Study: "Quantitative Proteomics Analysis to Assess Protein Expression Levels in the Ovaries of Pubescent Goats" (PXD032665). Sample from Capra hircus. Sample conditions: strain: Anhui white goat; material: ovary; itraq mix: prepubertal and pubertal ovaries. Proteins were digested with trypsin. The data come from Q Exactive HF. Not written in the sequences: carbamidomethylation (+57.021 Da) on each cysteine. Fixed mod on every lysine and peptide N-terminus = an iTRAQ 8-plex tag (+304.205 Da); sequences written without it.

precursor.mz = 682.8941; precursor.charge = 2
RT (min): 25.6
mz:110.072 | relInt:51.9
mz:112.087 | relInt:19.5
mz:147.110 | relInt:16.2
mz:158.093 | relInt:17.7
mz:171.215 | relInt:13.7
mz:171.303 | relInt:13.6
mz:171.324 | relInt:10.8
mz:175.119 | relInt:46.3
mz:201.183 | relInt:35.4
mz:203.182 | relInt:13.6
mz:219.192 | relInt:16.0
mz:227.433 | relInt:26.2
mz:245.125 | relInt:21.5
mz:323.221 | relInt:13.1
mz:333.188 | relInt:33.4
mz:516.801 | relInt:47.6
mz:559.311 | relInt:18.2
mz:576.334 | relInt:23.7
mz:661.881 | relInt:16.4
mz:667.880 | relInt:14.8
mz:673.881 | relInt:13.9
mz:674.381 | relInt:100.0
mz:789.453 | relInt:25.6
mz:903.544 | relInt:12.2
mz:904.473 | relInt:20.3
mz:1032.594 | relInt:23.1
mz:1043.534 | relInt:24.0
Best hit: RDITLEASR
Confidence: fairly high, 95%
Mods: only the fixed ones | Formula: C50[13C]7H101N18[15N]O19 | Monoisotopic mass: 1363.7726 Da | Explained intensity: 61% | Cleavages seen: 5 of 8 | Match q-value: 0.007 | Precursor neutral mass: 1363.774 Da | Order not fixed by the main ion series: I3-L5, A7-S8
Fragment assignments:
112.087 → immonium R-17
158.093 → y1-17
175.119 → y1
245.125 → y2-17
333.188 → y3
516.801 → b6^2+
559.311 → b2-17
576.334 → b2
673.881 → precursor-18^2+
674.381 → precursor-17^2+
789.453 → y7
903.544 → b5
904.473 → y8
1032.594 → b6